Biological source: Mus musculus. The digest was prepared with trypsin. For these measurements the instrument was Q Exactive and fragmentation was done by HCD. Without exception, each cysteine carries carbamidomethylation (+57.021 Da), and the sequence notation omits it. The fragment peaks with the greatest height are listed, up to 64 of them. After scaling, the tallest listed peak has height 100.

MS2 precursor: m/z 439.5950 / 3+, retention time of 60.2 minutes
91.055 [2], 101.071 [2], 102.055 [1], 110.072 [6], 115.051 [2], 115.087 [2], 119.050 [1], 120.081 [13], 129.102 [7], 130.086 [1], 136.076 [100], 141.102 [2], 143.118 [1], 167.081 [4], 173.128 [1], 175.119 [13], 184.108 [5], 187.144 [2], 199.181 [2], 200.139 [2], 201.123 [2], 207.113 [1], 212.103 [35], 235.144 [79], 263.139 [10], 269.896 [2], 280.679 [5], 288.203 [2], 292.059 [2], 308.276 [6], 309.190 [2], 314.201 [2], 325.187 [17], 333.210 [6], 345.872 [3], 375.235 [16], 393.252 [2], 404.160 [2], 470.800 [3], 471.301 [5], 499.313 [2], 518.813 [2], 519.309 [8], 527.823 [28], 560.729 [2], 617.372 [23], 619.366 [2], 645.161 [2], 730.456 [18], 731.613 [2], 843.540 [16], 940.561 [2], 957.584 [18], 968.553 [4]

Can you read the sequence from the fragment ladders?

The precursor m/z of 439.5950 at charge 3+ translates to a neutral mass of 1315.763 Da.

Reading the y ions from the C-terminus, with water plus a proton (19.018) as the start:
y1 175.119: +156.101 = R
y2 288.203: +113.084 = L/I
y3 375.235: +87.032 = S
y(n) 617.372: +242.137 = a gap consistent with E + L/I, or K + N
y(n) 730.456: +113.084 = L/I
y(n) 843.540: +113.084 = L/I
y(n) 957.584: +114.044 = N
What remains between the final y ion and the whole peptide (MH+)? 359.19 = a stretch that the mass alone does not identify

These steps get as far as [359.19]NLL[242.137]SLR, leaving the gaps open. Read L as L or I.

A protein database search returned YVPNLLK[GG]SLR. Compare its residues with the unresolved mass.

359.19: YVP, 359.185 by calculation
242.137: K[GG], 242.138 by calculation
The peptide's calculated mass is 1315.761 Da.

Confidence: 99%
Ions assigned:
* 136.076 = imm(Y)
* 235.144 = a2
* 212.103 = PN internal
* 527.823 = y8++
* 617.372 = y4
* 957.584 = y7
* 730.456 = y5
* 325.187 = PNL internal
* 375.235 = y3
* 843.540 = y6
* 175.119 = y1
* 263.139 = b2
* 519.309 = y8-NH3++
* 184.108 = PN-CO internal
* 201.123 = SL internal
* 288.203 = y2
* 309.190 = y4++
* 940.561 = y7-NH3
* 518.813 = y8-H2O++
* 173.128 = SL-CO internal